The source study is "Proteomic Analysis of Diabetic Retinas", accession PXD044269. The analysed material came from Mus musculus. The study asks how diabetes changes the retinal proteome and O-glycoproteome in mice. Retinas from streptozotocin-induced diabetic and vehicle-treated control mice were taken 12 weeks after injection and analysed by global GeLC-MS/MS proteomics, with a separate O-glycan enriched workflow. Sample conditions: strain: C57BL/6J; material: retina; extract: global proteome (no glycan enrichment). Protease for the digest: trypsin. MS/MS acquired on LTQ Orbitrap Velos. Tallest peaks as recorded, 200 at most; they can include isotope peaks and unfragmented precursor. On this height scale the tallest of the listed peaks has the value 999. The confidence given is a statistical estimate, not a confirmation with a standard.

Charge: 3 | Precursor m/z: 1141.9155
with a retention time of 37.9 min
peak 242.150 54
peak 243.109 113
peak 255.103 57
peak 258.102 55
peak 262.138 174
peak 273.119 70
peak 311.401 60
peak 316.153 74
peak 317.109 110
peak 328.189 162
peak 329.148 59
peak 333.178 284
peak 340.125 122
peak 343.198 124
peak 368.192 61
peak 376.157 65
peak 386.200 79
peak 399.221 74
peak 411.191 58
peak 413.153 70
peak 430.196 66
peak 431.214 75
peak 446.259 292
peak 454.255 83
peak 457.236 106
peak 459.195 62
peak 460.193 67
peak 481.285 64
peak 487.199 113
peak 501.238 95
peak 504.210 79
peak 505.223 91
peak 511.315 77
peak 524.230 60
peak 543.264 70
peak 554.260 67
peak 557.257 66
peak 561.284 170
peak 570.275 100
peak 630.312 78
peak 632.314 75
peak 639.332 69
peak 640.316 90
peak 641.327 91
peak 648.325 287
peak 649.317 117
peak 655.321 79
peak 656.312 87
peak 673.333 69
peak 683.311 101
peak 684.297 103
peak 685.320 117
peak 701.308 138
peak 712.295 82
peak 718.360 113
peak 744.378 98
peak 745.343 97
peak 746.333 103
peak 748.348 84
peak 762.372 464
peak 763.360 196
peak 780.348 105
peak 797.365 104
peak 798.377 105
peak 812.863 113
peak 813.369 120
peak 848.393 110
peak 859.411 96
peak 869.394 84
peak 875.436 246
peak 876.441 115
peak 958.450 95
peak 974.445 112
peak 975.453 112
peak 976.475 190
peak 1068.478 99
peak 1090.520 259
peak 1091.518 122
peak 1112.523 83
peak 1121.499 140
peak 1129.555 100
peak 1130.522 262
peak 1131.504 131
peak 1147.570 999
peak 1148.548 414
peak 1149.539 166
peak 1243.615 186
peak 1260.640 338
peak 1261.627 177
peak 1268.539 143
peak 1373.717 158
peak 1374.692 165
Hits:
* TIQNNFFDSSKQEAIDVLLLGNTLNSDLADK - 99%
Chemical formula: C149H239N39O53; Monoisotopic mass: 3422.7205 Da; Mass error: +1.2 ppm; Intensity explained: 51%; Bonds covered: 15 of 30; Protein: Synaptojanin-1 (Synj1, Q8CHC4); Location: 462-492; Measured neutral mass: 3422.725 Da
Annotation: IQ internal at 242.150, QN internal at 243.109, y2 at 262.138, GNT internal at 273.119, y3-NH3 at 316.153, NSD internal at 317.109, y3 at 333.178, b3 at 343.198, KQE-H2O internal at 368.192, NNF internal at 376.157, KQE internal at 386.200, AIDV internal at 399.221, y4 at 446.259, b4 at 457.236, b5-NH3 at 554.260, y5 at 561.284, y6-H2O at 630.312, y6 at 648.325, b6 at 718.360, y7-NH3 at 745.343, y7 at 762.372, b14-NH3²⁺ at 797.365, b7-NH3 at 848.393, y8 at 875.436, y8 isotope at 876.441, y9 at 976.475, y10 at 1090.520, y10 isotope at 1091.518, y11-H2O at 1129.555, y11-NH3 at 1130.522, y11 at 1147.570, y12-NH3 at 1243.615, y12 at 1260.640, y13 at 1373.717